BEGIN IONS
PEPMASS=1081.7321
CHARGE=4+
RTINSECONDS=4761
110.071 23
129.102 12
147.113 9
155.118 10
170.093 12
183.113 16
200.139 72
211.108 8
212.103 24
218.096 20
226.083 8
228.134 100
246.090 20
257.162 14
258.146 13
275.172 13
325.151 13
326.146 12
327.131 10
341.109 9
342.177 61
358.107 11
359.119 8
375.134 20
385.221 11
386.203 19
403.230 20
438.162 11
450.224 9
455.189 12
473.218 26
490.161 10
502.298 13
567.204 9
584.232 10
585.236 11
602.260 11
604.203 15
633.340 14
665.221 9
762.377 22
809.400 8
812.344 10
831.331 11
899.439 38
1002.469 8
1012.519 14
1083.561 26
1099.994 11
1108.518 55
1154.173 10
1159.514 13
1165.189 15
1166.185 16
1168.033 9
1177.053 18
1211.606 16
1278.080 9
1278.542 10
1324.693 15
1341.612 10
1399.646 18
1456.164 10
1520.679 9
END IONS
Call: NLNMENDPNNEEIDEVTHPN(deam)GNYDTELQALHEMVQQK
Probability: 95%
Monoisotopic mass: 4322.8968 Da
Bonds covered: 20 of 36
Protein: Phosphoinositide 3-kinase regulatory subunit 4 (PIK3R4, Q99570)
Location: 504-540
Protein's organism: Homo sapiens
Stretches of unproven order: N1-L2, N6-D7, P8-D14, E15-T17, P19-N20, G21-E26
Matched peaks: 147.113 = y1+ +K, 275.172 = y2+ +Q, 403.230 = y3+ +Q, 502.298 = y4+ +V, 633.340 = y5+ +M, 762.377 = y6+ +E, 899.439 = y7+ +H, 450.224 = y7++, 1012.519 = y8+ +L, 1083.561 = y9+ +A, 1211.606 = y10+ +Q, 1324.693 = y11+ +L, 1002.469 = y17++, 1108.518 = y19++ +PN(deam), 1177.053 = y20++ +H, 1341.612 = y23++ +EVT, 1165.189 = y30+++, 228.134 = b2+ +NL, 342.177 = b3+ +N, 473.218 = b4+ +M, 602.260 = b5+ +E, 831.331 = b7+ +ND, 129.102 = y1-H2O+, 257.162 = y2-H2O+, 258.146 = y2-NH3+, 385.221 = y3-H2O+, 386.203 = y3-NH3+, 1099.994 = y19-NH3++, 1168.033 = y20-H2O++, 211.108 = b2-NH3+, 325.151 = b3-NH3+, 585.236 = b5-NH3+, 200.139 = a2+, 212.103 = int PN, 218.096 = int NM-CO, 246.090 = int NM, 326.146 = int PNN, 327.131 = int NDP, 341.109 = int END-H2O, 359.119 = int END, 375.134 = int NME, 455.189 = int PNNE, 490.161 = int MEND, 584.232 = int PNNEE, 110.071 = immonium H

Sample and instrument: This one is from Homo sapiens. Conditions of this sample: clinical group: histologically normal; time: adult; material: testis; extract: basic reversed-phase peptide fractionation; method: basic reversed-phase fractionation, LTQ Orbitrap Elite; fraction: 05. Peptides were produced with trypsin as the protease. Ion dissociation was performed by HCD.